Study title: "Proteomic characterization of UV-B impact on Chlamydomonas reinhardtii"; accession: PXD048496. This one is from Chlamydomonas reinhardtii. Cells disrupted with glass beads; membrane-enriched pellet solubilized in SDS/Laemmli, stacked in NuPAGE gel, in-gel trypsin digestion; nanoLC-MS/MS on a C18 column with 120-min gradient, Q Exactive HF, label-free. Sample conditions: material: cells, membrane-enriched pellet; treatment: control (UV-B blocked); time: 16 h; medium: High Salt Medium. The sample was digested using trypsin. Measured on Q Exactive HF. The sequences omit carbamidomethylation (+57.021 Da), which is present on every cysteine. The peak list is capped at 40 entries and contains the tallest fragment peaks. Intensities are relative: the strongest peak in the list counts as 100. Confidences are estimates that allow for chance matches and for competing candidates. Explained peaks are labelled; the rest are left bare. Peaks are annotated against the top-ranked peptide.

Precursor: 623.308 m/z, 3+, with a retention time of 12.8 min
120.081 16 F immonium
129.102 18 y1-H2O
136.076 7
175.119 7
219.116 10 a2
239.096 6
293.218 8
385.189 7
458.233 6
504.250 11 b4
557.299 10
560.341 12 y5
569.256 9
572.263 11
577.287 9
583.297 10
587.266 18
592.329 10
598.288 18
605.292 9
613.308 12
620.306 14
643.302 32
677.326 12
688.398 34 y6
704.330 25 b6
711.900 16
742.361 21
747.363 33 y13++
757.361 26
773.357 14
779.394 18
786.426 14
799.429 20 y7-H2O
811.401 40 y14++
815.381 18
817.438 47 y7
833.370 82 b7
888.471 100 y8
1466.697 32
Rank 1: M(+15.99)VKEAEEFAEQDKAVK 99%
Molecular formula: C80H130N20O29S | Monoisotopic mass: 1866.9033 Da | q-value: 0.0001 | Precursor neutral mass: 1866.902 Da